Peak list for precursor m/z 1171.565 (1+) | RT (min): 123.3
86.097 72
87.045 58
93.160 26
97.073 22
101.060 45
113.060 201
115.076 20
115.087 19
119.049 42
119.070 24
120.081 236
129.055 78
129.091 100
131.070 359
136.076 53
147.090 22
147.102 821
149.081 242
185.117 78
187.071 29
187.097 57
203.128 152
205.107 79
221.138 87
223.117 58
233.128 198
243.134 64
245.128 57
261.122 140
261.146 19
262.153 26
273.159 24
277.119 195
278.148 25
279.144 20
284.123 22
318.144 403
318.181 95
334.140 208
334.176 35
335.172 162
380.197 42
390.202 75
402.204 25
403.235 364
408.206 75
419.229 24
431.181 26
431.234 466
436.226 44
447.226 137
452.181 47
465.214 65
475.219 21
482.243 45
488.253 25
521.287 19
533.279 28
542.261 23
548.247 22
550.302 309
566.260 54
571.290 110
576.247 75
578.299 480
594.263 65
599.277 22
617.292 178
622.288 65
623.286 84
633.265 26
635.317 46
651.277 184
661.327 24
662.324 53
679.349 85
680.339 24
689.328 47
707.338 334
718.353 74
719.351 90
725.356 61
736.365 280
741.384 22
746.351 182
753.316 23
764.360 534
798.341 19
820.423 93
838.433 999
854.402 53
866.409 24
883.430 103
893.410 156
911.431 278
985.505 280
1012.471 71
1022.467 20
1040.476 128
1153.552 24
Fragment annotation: 261.15 is y(2), 408.21 is y(3), 741.38 is y(6), 838.43 is y(7), 985.51 is y(8), 187.07 is b(2), 334.14 is b(3), 594.26 is b(5), 651.28 is b(6), 764.36 is b(7), 911.43 is b(8), 1040.48 is b(9), 243.13 is y(2)-H2O, 390.20 is y(3)-H2O, 820.42 is y(7)-H2O, 576.25 is b(5)-H2O, 633.27 is b(6)-H2O, 746.35 is b(7)-H2O, 893.41 is b(8)-H2O, 1022.47 is b(9)-H2O, 566.26 is a(5), 623.29 is a(6), 736.37 is a(7), 883.43 is a(8), 1153.55 is precursor-H2O, 318.14 is PYG internal, 318.18 is GLF internal, 334.18 is YGL internal, 447.23 is GLFE internal, 465.21 is FPYG internal, 578.30 is PYGLF internal, 707.34 is PYGLFE internal, 86.10 is immonium L/I, 120.08 is immonium F, 136.08 is immonium Y
Suggested sequence: GEFPYGLFEL
Est. probability: 99%
Mods: none | Chemical formula: C58H78N10O16 | Bonds covered: 8 of 9 | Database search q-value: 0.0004 | From protein: Lathosterol oxidase (SC5D, O75845) | Taxon: Homo sapiens | Residues whose order the peaks leave open: G1-E2

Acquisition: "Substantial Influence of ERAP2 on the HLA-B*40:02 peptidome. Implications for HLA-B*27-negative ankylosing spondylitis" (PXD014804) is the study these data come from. The sample material stems from Homo sapiens. Recorded for this sample: strain: HMy2.C1R transfected with HLA-B*40:02; material: B lymphoblastoid cells; extract: HLA class I-bound peptides (W6/32 immunoaffinity, acid elution). The peptides under study were measured in the absence of a protease digestion step. Acquisition details: instrument Q Exactive, fragmentation HCD.